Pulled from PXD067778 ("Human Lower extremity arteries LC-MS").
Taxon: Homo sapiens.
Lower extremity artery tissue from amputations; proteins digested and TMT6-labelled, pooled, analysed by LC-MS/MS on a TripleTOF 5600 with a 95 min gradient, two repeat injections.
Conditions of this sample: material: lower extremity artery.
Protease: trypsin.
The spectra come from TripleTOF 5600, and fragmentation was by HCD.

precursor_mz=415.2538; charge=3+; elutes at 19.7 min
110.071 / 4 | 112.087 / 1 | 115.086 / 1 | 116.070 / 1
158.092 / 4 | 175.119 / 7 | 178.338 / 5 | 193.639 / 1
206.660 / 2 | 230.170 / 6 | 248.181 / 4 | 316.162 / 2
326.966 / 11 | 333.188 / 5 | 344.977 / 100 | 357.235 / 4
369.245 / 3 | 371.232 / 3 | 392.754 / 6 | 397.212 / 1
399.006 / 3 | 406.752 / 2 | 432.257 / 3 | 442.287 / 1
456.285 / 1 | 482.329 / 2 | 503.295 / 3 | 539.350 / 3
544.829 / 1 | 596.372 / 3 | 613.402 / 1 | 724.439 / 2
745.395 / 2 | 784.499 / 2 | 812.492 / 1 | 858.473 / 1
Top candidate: (+229.16)-RLGGQAVGTR
Estimated confidence: 99%
Also possible: none found
Modifications: a TMT 6/10/11-plex tag on the N-terminus | Share of listed intensity explained: 27% | Protein's organism: Homo sapiens | Residues the ladder does not order: G8-T9
Ion assignments:
| m/z | ion |
|---|---|
| 175.119 | y1 |
| 230.170 | cleaved tag |
| 333.188 | y3 |
| 158.092 | y1-NH3 |
| 596.372 | b4-NH3 |
| 432.257 | y4 |
| 539.350 | b3-NH3 |
| 503.295 | y5 |
| 371.232 | b5++ |
| 406.752 | b6++ |
| 482.329 | b2-NH3 |
| 784.499 | a6 |
| 724.439 | b5-NH3 |
| 745.395 | y8 |
| 316.162 | y3-NH3 |
| 112.087 | Imm-R-NH3 |
| 193.639 | b1++ |
| 613.402 | b4 |
| 456.285 | b7++ |
| 812.492 | b6 |
| 858.473 | y9 |